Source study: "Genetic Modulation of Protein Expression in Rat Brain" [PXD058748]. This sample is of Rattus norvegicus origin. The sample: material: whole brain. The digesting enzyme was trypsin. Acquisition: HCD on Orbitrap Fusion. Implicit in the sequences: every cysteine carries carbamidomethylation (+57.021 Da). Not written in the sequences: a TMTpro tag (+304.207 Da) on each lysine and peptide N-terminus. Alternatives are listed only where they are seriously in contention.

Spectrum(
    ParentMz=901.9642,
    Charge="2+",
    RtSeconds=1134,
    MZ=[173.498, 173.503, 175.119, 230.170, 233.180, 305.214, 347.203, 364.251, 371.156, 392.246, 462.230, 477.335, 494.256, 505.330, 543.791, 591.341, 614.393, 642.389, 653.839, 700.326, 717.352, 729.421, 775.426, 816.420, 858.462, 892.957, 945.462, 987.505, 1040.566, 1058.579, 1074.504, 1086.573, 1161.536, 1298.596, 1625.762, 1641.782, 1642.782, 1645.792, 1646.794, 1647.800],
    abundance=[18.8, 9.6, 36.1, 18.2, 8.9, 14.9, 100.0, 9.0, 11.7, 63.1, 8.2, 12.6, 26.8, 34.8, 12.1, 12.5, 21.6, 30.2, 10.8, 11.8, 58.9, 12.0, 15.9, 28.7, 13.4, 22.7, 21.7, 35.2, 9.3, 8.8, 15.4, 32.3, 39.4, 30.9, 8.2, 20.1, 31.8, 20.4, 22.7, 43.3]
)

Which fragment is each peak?
175.119,y1
347.203,y3
462.230,y4
717.352,y7
816.420,y8
945.462,y9
1074.504,y10
1161.536,y11
1298.596,y12
392.246,b1
505.330,b2
642.389,b3
729.421,b4
858.462,b5
987.505,b6
1086.573,b7
543.791,b7++
700.326,y7-NH3
364.251,a1
477.335,a2
614.393,a3
1058.579,a7
892.957,prec-H2O++
371.156,internal-PASD
305.214,tag ion

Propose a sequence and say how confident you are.
SLHSEEVPASDTAR
Assignment confidence: 99%